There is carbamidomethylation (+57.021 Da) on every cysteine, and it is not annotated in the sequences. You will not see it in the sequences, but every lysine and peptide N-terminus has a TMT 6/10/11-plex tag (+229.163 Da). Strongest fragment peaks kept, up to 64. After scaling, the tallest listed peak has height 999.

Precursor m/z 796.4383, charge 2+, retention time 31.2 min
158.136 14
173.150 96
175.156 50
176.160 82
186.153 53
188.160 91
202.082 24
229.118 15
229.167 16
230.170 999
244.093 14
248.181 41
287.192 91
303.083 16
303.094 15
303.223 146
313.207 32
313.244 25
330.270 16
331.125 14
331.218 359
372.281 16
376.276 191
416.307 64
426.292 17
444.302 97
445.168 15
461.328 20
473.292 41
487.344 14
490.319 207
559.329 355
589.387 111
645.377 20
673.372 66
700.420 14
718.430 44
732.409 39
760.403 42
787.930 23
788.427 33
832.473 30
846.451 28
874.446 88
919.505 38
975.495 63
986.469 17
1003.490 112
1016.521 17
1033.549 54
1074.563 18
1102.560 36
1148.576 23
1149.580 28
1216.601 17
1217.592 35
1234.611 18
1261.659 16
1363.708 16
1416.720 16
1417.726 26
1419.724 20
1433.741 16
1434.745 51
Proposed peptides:
* TIDNSNEVNK (99%)
PTMs: only the fixed ones
Chemical formula: C61[13C]8H116N16[15N]2O24
Theoretical neutral mass: 1590.8619 Da
Bond coverage: 9 of 9
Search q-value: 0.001
Protein match: Uncharacterized protein (PF3D7_1445700, Q8IL16)
Position in protein: 49-58
Species: Plasmodium falciparum
Precursor neutral mass: 1590.862 Da
Ion assignments: {"internal NS": 202.08, "internal ID": 229.12, "tag ion": 230.17, "internal NE": 244.09, "a1": 303.22, "internal SNE": 331.13, "b1": 331.22, "y1": 376.28, "a2": 416.31, "b2-H2O": 426.29, "b2": 444.30, "internal NSNE": 445.17, "y2-NH3": 473.29, "y2": 490.32, "b3": 559.33, "y3": 589.39, "a4": 645.38, "b4": 673.37, "y4-H2O": 700.42, "y4": 718.43, "a5": 732.41, "b5": 760.40, "parent-NH3^2": 787.93, "parent-NH3^2 iso1": 788.43, "y5": 832.47, "a6": 846.45, "b6": 874.45, "y6": 919.51, "a7": 975.50, "b7-NH3": 986.47, "b7": 1003.49, "y7-NH3": 1016.52, "y7": 1033.55, "a8": 1074.56, "b8": 1102.56, "y8": 1148.58, "y8 iso1": 1149.58, "b9": 1216.60, "y9": 1261.66}

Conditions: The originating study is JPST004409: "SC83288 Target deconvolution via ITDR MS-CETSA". The origin of the sample is Plasmodium falciparum. Enzymatic digestion was performed using trypsin. Instrument: Q Exactive (fragmentation by HCD).